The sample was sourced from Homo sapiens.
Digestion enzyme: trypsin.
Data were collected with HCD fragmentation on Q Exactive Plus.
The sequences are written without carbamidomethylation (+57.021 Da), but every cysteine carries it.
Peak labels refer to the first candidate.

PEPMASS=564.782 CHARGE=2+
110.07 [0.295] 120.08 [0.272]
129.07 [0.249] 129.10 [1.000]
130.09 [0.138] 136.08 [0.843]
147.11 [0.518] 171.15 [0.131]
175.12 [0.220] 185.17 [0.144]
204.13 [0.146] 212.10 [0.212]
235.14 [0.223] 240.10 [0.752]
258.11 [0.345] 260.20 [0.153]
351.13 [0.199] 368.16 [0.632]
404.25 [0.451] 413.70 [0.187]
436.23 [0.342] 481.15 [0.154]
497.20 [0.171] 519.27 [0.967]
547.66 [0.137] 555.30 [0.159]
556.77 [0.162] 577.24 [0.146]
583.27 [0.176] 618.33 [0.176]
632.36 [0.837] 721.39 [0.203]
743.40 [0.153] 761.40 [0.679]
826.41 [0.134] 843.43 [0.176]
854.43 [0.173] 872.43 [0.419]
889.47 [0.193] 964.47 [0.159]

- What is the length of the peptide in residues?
  Length: 10 residues.

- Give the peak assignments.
  147.11 [y1]; 260.20 [y2]; 404.25 [y4]; 519.27 [y5]; 632.36 [y6]; 761.40 [y7]; 889.47 [y8]; 240.10 [b2]; 368.16 [b3]; 497.20 [b4]; 129.10 [y1-H2O]; 130.09 [y1-NH3]; 743.40 [y7-H2O]; 872.43 [y8-NH3]; 436.23 [y8-H2O^2]; 351.13 [b3-NH3]; 212.10 [a2]; 258.11 [internal QE]

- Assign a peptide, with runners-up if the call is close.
  [Gln->pyro-Glu]-QQQELDGSLK
Est. probability: 99%

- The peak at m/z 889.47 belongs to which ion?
  Assignment for m/z 889.47: y8, i.e. the last 8 residues (QELDGSLK), charge 1+.